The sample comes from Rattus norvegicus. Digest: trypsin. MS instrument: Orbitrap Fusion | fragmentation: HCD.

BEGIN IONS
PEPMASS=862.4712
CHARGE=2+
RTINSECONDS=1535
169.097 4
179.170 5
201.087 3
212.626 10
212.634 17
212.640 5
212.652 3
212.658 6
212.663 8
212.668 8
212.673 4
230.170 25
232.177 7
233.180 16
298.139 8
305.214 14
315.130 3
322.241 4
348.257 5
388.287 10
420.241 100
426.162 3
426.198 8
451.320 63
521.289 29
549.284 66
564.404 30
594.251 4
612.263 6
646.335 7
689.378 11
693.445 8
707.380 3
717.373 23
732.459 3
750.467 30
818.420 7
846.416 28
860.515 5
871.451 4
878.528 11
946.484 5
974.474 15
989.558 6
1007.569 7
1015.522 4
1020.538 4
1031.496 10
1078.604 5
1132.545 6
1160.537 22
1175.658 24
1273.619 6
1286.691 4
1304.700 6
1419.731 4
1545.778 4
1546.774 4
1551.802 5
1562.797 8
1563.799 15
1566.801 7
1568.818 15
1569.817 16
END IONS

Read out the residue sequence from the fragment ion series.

Precursor: m/z 862.4712; charge: 2+; neutral mass: 1722.928 Da.

y ions: C-terminus first, starting mass water plus a proton (19.018):
y1 451.320: +432.302 = K(+304.21)
y2 564.404: +113.084 = L/I
y3 693.445: +129.041 = E
y4 750.467: +57.022 = G
y5 878.528: +128.061 = Q
y6 1007.569: +129.041 = E
y7 1078.604: +71.035 = A
y8 1175.658: +97.054 = P
y9 1304.700: +129.042 = E
From the final y ion to the whole peptide (MH+): 419.24 = D with the terminal +304.21

Reading from the N-terminal end, the b series starts at a proton (1.007):
b1 420.241: +419.234 = D with the terminal +304.21
b2 549.284: +129.043 = E
b3 646.335: +97.051 = P
b4 717.373: +71.038 = A
b5 846.416: +129.043 = E
b6 974.474: +128.058 = Q
b7 1031.496: +57.022 = G
b8 1160.537: +129.041 = E
b9 1273.619: +113.082 = L/I
MH+ - H2O - last b ion: 432.31 = K(+304.21)

The matching peptide is (tmtpro)-DEPAEQGELK(tmtpro); 1722.929 Da is its calculated mass. The masses do not tell L from I, so that choice is not read from the ladders.

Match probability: 0.99
Fragment annotation: internal PA = 169.097 | internal AE = 201.087 | internal EPA = 298.139 | cleaved tag = 305.214 | internal EQG = 315.130 | b1 = 420.241 | internal PAEQ = 426.198 | y1 = 451.320 | a2 = 521.289 | b2 = 549.284 | y2 = 564.404 | internal PAEQGE = 612.263 | b3 = 646.335 | a4 = 689.378 | y3 = 693.445 | b4 = 717.373 | y4-H2O = 732.459 | y4 = 750.467 | a5 = 818.420 | b5 = 846.416 | y5-H2O = 860.515 | y5 = 878.528 | a6 = 946.484 | b6 = 974.474 | y6-H2O = 989.558 | y6 = 1007.569 | b7 = 1031.496 | y7 = 1078.604 | a8 = 1132.545 | b8 = 1160.537 | y8 = 1175.658 | b9 = 1273.619 | y9-H2O = 1286.691 | y9 = 1304.700